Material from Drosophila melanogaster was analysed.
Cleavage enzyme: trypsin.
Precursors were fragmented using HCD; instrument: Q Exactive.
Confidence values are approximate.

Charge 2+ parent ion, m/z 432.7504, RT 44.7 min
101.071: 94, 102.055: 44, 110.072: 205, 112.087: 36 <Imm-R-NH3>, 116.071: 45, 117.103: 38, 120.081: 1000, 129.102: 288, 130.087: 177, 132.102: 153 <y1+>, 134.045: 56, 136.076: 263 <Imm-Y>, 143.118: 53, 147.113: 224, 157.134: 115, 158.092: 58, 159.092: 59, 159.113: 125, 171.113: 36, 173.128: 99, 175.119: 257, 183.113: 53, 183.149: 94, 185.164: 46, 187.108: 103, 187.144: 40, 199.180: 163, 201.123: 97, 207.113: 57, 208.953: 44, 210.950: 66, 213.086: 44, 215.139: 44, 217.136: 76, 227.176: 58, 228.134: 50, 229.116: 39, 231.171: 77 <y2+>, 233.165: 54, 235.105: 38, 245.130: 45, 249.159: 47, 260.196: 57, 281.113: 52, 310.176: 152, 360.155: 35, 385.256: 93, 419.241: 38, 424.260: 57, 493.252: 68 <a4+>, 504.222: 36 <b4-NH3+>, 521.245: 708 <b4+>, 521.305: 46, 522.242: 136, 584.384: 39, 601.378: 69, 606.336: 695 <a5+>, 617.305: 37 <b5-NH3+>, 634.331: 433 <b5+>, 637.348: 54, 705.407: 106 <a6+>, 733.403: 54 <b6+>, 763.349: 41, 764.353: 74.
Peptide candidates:
1) RYSNIVL [70%]
Measured neutral mass: 863.486 Da